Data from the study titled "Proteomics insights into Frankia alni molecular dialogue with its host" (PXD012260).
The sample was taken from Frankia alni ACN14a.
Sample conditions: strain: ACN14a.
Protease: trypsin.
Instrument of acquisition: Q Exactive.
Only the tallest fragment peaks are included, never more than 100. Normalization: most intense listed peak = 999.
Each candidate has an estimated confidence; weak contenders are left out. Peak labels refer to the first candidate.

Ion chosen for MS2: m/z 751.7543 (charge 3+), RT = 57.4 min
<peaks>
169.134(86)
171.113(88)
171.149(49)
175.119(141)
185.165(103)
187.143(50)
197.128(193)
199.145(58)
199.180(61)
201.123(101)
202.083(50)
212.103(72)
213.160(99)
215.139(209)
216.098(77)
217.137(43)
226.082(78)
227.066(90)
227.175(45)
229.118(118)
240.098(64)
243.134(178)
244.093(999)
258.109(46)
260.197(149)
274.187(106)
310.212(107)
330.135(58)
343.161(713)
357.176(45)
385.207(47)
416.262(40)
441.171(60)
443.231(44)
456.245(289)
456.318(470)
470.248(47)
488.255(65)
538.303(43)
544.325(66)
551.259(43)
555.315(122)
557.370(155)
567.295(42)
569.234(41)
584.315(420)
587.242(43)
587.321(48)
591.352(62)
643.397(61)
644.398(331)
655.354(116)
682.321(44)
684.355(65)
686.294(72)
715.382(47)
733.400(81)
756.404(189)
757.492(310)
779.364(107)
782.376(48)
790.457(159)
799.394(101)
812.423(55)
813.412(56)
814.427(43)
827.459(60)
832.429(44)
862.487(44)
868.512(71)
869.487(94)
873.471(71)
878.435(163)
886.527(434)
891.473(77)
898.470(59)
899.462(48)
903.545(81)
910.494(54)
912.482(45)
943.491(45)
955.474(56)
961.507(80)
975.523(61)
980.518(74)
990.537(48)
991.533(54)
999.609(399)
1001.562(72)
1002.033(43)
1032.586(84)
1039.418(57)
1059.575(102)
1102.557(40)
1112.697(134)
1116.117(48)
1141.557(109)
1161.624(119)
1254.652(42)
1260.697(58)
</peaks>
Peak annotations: 260.20 y2 | 456.32 y4 | 557.37 y5 | 644.40 y6 | 757.49 y7 | 886.53 y8 | 999.61 y9 | 1112.70 y10 | 244.09 b2 | 343.16 b3 | 456.25 b4 | 555.32 b5 | 684.36 b6 | 812.42 b7 | 899.46 b8 | 1141.56 b10 | 1254.65 b11 | 868.51 y8-H2O | 869.49 y8-NH3 | 226.08 b2-H2O | 227.07 b2-NH3 | 216.10 a2 | 169.13 internal-PV-CO | 185.17 internal-VI-CO | 197.13 internal-PV | 199.18 internal-LL-CO | 201.12 internal-LS | 202.08 internal-SN | 213.16 internal-VI | 215.14 internal-LE-CO | 227.18 internal-LL | 229.12 internal-VE | 240.10 internal-EQ-H2O | 243.13 internal-LE | 258.11 internal-EQ | 310.21 internal-PVI | 357.18 internal-VEQ | 385.21 internal-STPV
First choice: DQVIVEQSNQLLELSTPVIK 90%
Mods: none; Molecular formula: C99H169N25O34; Error: +6.5 ppm; Explained intensity: 60%; Bond coverage: 15 of 19; From protein: Positive regulator of sigma-B (FRAAL1275, Q0RR85); Taxon: Frankia alni; Measured neutral mass: 2252.241 Da